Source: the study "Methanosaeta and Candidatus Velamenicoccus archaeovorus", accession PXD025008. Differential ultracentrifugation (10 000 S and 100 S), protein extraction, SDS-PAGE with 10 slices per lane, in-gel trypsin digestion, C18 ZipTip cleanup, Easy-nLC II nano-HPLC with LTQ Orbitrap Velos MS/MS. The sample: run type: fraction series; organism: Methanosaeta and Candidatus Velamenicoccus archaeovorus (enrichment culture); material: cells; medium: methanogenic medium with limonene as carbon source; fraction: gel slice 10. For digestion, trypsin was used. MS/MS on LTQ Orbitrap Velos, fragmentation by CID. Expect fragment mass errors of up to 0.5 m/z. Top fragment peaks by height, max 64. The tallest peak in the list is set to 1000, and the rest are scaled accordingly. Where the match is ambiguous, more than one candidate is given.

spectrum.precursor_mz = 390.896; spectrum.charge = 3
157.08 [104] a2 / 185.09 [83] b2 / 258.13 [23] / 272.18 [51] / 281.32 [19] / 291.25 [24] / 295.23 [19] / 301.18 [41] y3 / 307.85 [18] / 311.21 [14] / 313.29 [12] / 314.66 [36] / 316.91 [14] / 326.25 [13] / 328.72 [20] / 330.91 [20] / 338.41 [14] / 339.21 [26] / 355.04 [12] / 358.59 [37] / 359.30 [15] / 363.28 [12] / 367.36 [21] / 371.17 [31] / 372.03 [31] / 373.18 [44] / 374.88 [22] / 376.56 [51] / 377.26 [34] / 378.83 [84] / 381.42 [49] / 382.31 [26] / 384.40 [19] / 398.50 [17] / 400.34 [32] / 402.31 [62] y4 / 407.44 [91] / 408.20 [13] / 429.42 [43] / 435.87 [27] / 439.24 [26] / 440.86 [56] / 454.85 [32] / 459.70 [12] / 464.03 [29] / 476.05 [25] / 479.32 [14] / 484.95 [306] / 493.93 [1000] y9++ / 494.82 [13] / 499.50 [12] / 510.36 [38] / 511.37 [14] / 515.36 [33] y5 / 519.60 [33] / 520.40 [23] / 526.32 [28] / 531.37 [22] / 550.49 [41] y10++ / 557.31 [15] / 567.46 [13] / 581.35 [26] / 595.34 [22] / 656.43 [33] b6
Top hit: AIEDKVITPGK (near certain, 99%)
Modifications: none
Intensity explained: 44%
Backbone bonds with an ion: 5 of 10
Precursor neutral mass: 1169.666 Da